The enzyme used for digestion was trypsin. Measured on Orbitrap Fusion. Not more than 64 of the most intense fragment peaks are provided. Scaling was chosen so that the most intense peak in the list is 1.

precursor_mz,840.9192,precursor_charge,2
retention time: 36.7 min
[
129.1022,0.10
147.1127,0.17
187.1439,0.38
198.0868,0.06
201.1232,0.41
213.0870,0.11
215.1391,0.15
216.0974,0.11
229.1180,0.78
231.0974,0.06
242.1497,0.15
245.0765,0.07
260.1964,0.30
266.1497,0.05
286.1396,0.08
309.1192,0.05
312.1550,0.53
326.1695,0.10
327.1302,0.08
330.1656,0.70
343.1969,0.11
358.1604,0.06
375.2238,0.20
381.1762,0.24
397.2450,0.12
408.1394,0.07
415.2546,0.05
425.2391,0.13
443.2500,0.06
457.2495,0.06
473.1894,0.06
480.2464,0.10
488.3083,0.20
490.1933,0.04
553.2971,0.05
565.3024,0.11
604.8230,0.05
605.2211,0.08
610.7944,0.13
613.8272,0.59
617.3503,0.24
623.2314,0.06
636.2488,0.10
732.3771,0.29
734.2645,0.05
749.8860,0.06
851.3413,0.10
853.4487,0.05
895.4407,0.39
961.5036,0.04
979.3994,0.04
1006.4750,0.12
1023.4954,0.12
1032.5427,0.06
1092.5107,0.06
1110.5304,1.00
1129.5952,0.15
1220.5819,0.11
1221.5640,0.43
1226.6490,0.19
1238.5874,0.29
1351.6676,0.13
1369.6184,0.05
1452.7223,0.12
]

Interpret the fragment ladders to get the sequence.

Taking the precursor at m/z 840.9192 with its charge of 2+, we get a neutral mass of 1679.824 Da.

Take water plus a proton (19.018) as the start and read the y series from the C-terminus:
y1 147.1127: +128.0949 = K
y2 260.1964: +113.0837 = L/I
y3 375.2238: +115.0274 = D
y4 488.3083: +113.0845 = L/I
y5 617.3503: +129.0420 = E
y6 732.3771: +115.0268 = D
y7 895.4407: +163.0636 = Y
y8 1023.4954: +128.0547 = Q
y9 1110.5304: +87.0350 = S
y10 1238.5874: +128.0570 = Q
y11 1351.6676: +113.0802 = L/I
y12 1452.7223: +101.0547 = T
From the final y ion to the full peptide (MH+): 228.11 = possibly D + L/I, or E + V, or M + P (order not shown)

b series, read from the N-terminus, beginning at a proton (1.007):
b2 229.1180: +228.1107 = possibly D + L/I, or E + V, or M + P (order not shown)
b3 330.1656: +101.0476 = T
b4 443.2500: +113.0844 = L/I

These steps get as far as [228.1107]TLQSQYDELDLK, leaving the gaps open. Any L could be I.

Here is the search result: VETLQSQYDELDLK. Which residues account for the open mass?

VE weighs 228.111, for the gap of 228.1107.
Its calculated mass is 1679.825 Da, and the precursor gives 1679.824.

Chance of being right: 0.99
Interpreted peaks: 129.1022 (y1-H2O) | 147.1127 (y1) | 187.1439 (int. TL-CO) | 198.0868 (int. QS-H2O) | 201.1232 (a2) | 213.0870 (int. ET-H2O) | 215.1391 (int. TL) | 216.0974 (int. QS) | 229.1180 (b2) | 231.0974 (int. ET) | 242.1497 (int. LQ) | 245.0765 (int. DE) | 260.1964 (y2) | 312.1550 (b3-H2O) | 330.1656 (b3) | 343.1969 (int. TLQ) | 358.1604 (int. DEL) | 375.2238 (y3) | 408.1394 (int. YDE) | 415.2546 (a4) | 425.2391 (b4-H2O) | 443.2500 (b4) | 473.1894 (int. DELD) | 488.3083 (y4) | 553.2971 (b5-H2O) | 610.7944 (y10-H2O(2+)) | 617.3503 (y5) | 732.3771 (y6) | 895.4407 (y7) | 1006.4750 (y8-NH3) | 1023.4954 (y8) | 1092.5107 (y9-H2O) | 1110.5304 (y9) | 1220.5819 (y10-H2O) | 1221.5640 (y10-NH3) | 1238.5874 (y10) | 1351.6676 (y11) | 1452.7223 (y12)